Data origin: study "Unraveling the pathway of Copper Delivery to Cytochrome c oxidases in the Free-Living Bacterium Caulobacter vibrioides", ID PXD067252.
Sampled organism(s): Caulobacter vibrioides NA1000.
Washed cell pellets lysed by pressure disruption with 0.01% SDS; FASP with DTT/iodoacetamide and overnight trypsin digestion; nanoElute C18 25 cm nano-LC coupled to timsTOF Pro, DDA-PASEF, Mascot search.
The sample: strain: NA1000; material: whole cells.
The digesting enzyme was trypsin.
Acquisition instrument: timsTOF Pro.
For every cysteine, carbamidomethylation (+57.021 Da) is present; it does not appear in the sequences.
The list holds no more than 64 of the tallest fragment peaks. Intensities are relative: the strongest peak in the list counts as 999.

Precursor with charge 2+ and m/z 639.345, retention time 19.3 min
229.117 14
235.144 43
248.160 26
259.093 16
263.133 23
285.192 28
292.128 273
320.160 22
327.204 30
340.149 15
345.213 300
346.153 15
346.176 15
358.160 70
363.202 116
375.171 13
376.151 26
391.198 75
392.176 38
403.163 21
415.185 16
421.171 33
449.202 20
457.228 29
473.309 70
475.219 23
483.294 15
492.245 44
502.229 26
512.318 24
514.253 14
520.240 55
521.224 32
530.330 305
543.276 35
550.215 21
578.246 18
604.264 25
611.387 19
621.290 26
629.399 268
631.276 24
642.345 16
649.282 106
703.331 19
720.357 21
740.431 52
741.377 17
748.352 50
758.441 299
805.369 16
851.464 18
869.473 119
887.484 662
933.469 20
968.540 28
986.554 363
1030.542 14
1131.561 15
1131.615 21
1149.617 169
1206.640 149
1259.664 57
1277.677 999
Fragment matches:
| m/z | ion |
|---|---|
| 248.160 | y2 |
| 345.213 | y3 |
| 473.309 | y4 |
| 530.330 | y5 |
| 629.399 | y6 |
| 758.441 | y7 |
| 887.484 | y8 |
| 986.554 | y9 |
| 1149.617 | y10 |
| 1206.640 | y11 |
| 292.128 | b3 |
| 391.198 | b4 |
| 520.240 | b5 |
| 649.282 | b6 |
| 748.352 | b7 |
| 805.369 | b8 |
| 933.469 | b9 |
| 1131.561 | b11 |
| 327.204 | y3-18 |
| 512.318 | y5-18 |
| 611.387 | y6-18 |
| 740.431 | y7-18 |
| 869.473 | y8-18 |
| 968.540 | y9-18 |
| 1131.615 | y10-18 |
| 502.229 | b5-18 |
| 631.276 | b6-18 |
| 363.202 | a4 |
| 492.245 | a5 |
| 621.290 | a6 |
| 720.357 | a7 |
| 1277.677 | prec |
| 229.117 | internal VE |
| 259.093 | internal EE |
| 285.192 | internal VGK |
| 320.160 | internal GYV |
| 340.149 | internal VEE-18 |
| 358.160 | internal VEE |
| 415.185 | internal EEVG |
| 449.202 | internal GYVE |
| 457.228 | internal VEEV |
| 521.224 | internal YVEE |
Call: AGYVEEVGKPTK, 0.99
Modified residues: none
Backbone bonds with an ion: 11 of 11
Protein match: Glucose-6-phosphate 1-dehydrogenase (zwf, A0A0H3C940)
Location: 299-310
Taxon: Caulobacter vibrioides
Precursor neutral mass: 1276.675 Da
Order not fixed by the main ion series: none